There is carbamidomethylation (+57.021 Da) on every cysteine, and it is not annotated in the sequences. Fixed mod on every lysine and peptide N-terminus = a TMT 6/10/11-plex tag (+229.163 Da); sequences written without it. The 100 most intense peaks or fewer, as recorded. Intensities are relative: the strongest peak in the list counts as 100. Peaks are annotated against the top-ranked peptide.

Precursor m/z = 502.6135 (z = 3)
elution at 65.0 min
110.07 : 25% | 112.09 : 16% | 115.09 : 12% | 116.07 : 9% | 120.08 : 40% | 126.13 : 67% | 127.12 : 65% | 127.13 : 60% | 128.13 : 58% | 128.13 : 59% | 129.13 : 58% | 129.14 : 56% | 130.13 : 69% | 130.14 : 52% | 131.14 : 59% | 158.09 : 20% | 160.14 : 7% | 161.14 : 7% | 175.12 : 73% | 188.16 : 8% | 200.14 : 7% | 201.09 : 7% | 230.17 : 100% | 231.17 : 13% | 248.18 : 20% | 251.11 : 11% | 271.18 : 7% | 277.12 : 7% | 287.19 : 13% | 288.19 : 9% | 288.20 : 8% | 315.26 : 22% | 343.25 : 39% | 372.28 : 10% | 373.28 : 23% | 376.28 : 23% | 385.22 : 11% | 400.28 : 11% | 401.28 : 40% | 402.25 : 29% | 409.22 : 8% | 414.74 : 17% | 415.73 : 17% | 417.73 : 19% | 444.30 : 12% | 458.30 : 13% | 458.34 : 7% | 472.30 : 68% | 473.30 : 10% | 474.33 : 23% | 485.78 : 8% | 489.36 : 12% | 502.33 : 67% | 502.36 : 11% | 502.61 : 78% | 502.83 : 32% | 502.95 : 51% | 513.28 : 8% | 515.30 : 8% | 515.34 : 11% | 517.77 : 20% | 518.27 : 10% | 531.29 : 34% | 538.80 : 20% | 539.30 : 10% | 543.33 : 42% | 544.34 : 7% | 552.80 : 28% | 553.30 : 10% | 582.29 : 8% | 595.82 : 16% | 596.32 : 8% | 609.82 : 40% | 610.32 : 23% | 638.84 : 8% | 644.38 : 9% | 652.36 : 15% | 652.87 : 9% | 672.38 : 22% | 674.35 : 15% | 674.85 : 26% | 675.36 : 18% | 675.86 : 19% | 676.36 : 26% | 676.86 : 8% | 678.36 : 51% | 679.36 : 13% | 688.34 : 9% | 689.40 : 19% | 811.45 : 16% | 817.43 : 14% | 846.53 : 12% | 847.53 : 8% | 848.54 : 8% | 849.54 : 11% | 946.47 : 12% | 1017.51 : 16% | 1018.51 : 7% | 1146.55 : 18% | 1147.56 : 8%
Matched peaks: y1 175.12; y2 288.20; y3 402.25; y4 531.29; y5 678.36; y6^2 417.73; y8^2 517.77; y9^2 582.29; b1 343.25; b2 472.30; b3 543.33; b4 672.38; b5^2 414.74; b7^2 552.80; b8^2 609.82; y1-17 158.09; y2-17 271.18; y3-17 385.22; y4-18 513.28; y6-17 817.43; y6-17^2 409.22; y7-17 946.47; y8-17 1017.51; y9-17 1146.55; b5-17 811.45; a1 315.26; a2 444.30; a3 515.34; a4 644.38; prec^3 502.61; EA internal 201.09; FE internal 277.12; Imm-R-17 112.09; Imm-F 120.08; whole tag 230.17; reporter ion 126.13; reporter ion 127.12; reporter ion 127.13; reporter ion 128.13; reporter ion 128.13; reporter ion 129.13; reporter ion 129.14; reporter ion 130.13; reporter ion 130.14; reporter ion 131.14; whole tag M+1 231.17; b2 M+1 473.30; prec^3 M+1 502.95; y8^2 M+1 518.27; b3 M+1 544.34; b7^2 M+1 553.30; b8^2 M+1 610.32; y5 M+1 679.36; y8-17 M+1 1018.51; y9-17 M+1 1147.56
Peptide: LEAERFENLR 99%
Elemental formula: C63[13C]4H109N18[15N]O20; Intensity explained: 71%; Bond coverage: 9 of 9; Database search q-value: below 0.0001; Protein: Serine--tRNA ligase, cytoplasmic (Sars1, P26638); Protein positions: 124-133; Organism: Mus musculus; Measured neutral mass: 1504.819 Da

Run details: Source organism: Mus musculus. Sample conditions: strain: C57BL/6J background; material: hippocampus; time: postnatal day 20; extract: total proteome (phospho-enrichment flow-through), high-pH reversed-phase fraction; tmt mix: 5 control and 5 Ndr1/2 double knockout hippocampi; fraction: high-pH fraction 4. The digestion used trypsin. The measurements used Orbitrap Eclipse as the mass spectrometer and HCD for fragmentation.